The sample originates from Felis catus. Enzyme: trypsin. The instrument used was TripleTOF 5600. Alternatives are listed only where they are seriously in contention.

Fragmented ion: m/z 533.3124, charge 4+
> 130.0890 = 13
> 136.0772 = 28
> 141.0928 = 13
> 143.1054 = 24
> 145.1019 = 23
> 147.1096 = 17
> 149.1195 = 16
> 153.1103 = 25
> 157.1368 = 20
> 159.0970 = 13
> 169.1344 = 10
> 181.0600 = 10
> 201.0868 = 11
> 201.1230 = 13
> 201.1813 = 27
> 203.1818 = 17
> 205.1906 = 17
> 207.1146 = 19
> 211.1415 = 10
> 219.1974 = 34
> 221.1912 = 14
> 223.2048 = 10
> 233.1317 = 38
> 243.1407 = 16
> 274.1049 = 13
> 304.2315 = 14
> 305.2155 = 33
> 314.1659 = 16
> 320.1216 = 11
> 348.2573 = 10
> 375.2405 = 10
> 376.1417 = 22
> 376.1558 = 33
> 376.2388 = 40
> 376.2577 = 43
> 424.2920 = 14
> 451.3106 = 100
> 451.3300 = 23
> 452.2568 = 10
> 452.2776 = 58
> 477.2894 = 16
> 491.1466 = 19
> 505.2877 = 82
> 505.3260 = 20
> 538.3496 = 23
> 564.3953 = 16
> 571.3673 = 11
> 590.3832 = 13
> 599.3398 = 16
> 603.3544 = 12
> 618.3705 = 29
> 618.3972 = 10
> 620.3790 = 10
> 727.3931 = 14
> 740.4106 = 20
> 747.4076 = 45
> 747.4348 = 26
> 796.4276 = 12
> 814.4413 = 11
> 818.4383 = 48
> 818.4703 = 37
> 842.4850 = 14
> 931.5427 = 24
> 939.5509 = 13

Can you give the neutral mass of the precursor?
Take the m/z, subtract 1.00728, multiply what remains by 4, and you get 2129.220 Da.

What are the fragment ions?
y1 (451.3106), y2 (564.3953), y4 (842.4850), y5 (939.5509), b1 (376.2388), b2 (505.2877), b3 (618.3705), b4 (747.4076), b5 (818.4703), b6 (931.5427), a1 (348.2573), a2 (477.2894), a3 (590.3832), internal LEA (314.1659), imm. Y (136.0772)

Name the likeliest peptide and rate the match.
1) [iTRAQ8plex]-AELEALFLPYDLK[iTRAQ8plex] - 0.99

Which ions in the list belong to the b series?
b1, b2, b3, b4, b5 and b6.